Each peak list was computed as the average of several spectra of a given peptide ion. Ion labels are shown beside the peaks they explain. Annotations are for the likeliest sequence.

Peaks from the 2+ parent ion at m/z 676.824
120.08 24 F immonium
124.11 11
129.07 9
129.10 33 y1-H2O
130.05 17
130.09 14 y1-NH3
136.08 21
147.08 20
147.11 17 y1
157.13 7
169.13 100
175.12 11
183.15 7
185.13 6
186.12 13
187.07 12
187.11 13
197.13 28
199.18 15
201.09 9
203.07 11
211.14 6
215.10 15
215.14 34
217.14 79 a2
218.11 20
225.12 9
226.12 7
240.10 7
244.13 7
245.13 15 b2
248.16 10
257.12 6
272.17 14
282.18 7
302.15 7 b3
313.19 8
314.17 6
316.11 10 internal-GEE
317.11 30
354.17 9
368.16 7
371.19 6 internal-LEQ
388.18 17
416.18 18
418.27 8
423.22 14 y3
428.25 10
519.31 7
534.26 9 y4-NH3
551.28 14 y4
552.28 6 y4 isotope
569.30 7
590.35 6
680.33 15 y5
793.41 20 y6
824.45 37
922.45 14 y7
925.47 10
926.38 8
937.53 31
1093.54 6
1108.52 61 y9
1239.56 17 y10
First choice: IMGEELEQFEK (0.99)
Chemical formula: C59H93N13O21S | Calculated mass: 1351.6330 Da | Intensity explained: 36% | Order not shown by the fragments: F9-E10

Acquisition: Taxonomy: Escherichia coli. Frag. method: HCD.